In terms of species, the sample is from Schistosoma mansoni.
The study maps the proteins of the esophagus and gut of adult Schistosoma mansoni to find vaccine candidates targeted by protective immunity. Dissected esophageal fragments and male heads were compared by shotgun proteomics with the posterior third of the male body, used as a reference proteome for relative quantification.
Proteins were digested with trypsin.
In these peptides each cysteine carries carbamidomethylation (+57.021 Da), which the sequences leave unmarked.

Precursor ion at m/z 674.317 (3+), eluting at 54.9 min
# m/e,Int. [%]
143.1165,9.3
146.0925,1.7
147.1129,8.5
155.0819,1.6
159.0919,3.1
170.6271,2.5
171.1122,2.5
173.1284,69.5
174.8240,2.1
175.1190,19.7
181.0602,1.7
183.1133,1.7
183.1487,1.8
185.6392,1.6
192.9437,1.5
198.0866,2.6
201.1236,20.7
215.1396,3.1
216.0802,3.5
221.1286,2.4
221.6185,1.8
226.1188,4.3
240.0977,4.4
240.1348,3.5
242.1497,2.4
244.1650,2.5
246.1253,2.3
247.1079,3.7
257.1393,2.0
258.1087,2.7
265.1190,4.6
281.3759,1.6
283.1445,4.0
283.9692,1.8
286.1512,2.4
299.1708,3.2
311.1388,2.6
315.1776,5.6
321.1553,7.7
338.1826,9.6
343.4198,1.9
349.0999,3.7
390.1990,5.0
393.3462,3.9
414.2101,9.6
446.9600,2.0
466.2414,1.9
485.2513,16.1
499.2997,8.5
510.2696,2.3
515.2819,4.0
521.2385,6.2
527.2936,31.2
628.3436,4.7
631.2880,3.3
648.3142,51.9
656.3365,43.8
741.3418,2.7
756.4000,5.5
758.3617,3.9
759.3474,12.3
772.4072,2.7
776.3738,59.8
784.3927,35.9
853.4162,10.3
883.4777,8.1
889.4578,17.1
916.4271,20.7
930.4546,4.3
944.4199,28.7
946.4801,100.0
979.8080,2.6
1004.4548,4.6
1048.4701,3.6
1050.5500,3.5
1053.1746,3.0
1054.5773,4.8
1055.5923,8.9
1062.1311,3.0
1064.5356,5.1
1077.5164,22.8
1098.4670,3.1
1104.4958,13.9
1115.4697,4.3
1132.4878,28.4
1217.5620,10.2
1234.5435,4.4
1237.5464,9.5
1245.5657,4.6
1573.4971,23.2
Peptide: REQLEQCMGLQYFYR (confidence 99%)
Molecular formula: C88H133N25O26S2
Matched intensity: 67%
Bond coverage: 13 of 14
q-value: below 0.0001
Protein match: Spectrin alpha chain (A0A5K4F8H0)
Organism: Schistosoma mansoni
Observed mass: 2019.929 Da
Stretches of unproven order: R1-E2
Interpreted peaks:
- internal GL-CO, 143.1165
- internal GL, 171.1122
- y1, 175.1190
- internal EQ-H2O, 240.0977
- internal QL, 242.1497
- internal EQ, 258.1087
- internal YF-CO, 283.1445
- b2, 286.1512
- internal GLQ, 299.1708
- internal YF, 311.1388
- y2-NH3, 321.1553
- y2, 338.1826
- internal CMG, 349.0999
- b3, 414.2101
- y3, 485.2513
- a4, 499.2997
- b4-NH3, 510.2696
- b4, 527.2936
- a5, 628.3436
- y4-NH3, 631.2880
- y4, 648.3142
- b5, 656.3365
- a6, 756.4000
- y5-NH3, 759.3474
- y5, 776.3738
- b6, 784.3927
- y6, 889.4578
- a7, 916.4271
- b7, 944.4199
- y7, 946.4801
- y8, 1077.5164
- a9, 1104.4958
- b9-NH3, 1115.4697
- b9, 1132.4878
- y9, 1237.5464
- b10, 1245.5657